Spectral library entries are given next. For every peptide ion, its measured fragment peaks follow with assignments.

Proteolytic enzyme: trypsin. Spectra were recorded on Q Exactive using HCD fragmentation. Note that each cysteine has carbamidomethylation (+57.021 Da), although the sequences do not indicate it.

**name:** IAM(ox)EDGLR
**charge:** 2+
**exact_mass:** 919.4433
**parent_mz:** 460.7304
(101.072,16)
(102.056,27) (E immonium)
(110.072,63)
(112.088,8) (R-NH3 immonium)
(115.087,15)
(120.081,43)
(129.066,13)
(129.103,100)
(130.087,22)
(133.043,10)
(136.076,54)
(138.056,24)
(141.103,11)
(143.118,10)
(147.113,31)
(155.083,12)
(156.077,8)
(157.134,84) (a2)
(158.093,11) (y1-NH3)
(167.056,8)
(169.134,7)
(171.113,8)
(173.129,11)
(175.120,60) (y1)
(185.093,8)
(185.129,63) (b2)
(186.124,8)
(187.108,9)
(197.129,15)
(202.053,12)
(204.134,9)
(207.113,12)
(215.139,9)
(219.081,9)
(223.108,8)
(225.044,8)
(235.108,9)
(239.096,10)
(240.134,7)
(245.125,9)
(288.204,8) (y2)
(336.670,39) (y6-CH4SO++)
(345.225,61) (y3)
(353.192,12)
(360.160,11) (y6-NH3++)
(368.670,31) (y6++)
(372.189,40) (y7-CH4SO++)
(404.187,21) (y7++)
(424.221,63)
(428.729,15) (precursor-CH4SO++)
(443.222,7) (y4-NH3)
(451.728,11) (precursor-H2O++)
(481.238,11)
(571.288,11) (y5-H2O)
(589.296,67) (y5)
(616.313,14)
(644.307,9)
(645.306,11)
(650.373,8)
(672.331,72) (y6-CH4SO)
(687.372,9)
(736.331,64) (y6)
(743.369,76) (y7-CH4SO)
(807.366,69) (y7)
END
Chance of being right: 0.99

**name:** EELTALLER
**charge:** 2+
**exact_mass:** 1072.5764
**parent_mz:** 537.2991
(101.072,23)
(102.056,33) (a1)
(110.072,35)
(116.071,14)
(120.081,100)
(123.081,13)
(129.103,53)
(130.050,14)
(130.066,10)
(130.087,28)
(133.061,14)
(133.086,14)
(136.076,50)
(143.118,16)
(147.077,16)
(147.113,23)
(157.097,12)
(157.134,11)
(159.077,14)
(159.092,14)
(159.113,11)
(166.086,12)
(167.056,19)
(171.114,16)
(173.129,15)
(175.120,50) (y1)
(178.054,21)
(179.037,71)
(183.149,20)
(187.109,25)
(187.144,23)
(197.129,21)
(199.181,13)
(201.124,32)
(211.144,14)
(213.088,15)
(215.140,20)
(217.134,10)
(225.124,11)
(227.103,12)
(228.134,10)
(229.118,11)
(231.097,25) (a2)
(241.082,13) (b2-H2O)
(259.093,18) (b2)
(299.062,41)
(300.063,49)
(354.170,12) (b3-H2O)
(391.201,11)
(416.037,25)
(417.248,25) (y3)
(435.237,48)
(437.203,17)
(445.771,13)
(502.810,31)
(521.234,10)
(530.331,29) (y4)
(548.320,12)
(601.369,32) (y5)
(702.418,46) (y6)
(703.409,15)
(758.436,17)
(815.503,30) (y7)
(816.492,14)
END
Chance of being right: 0.99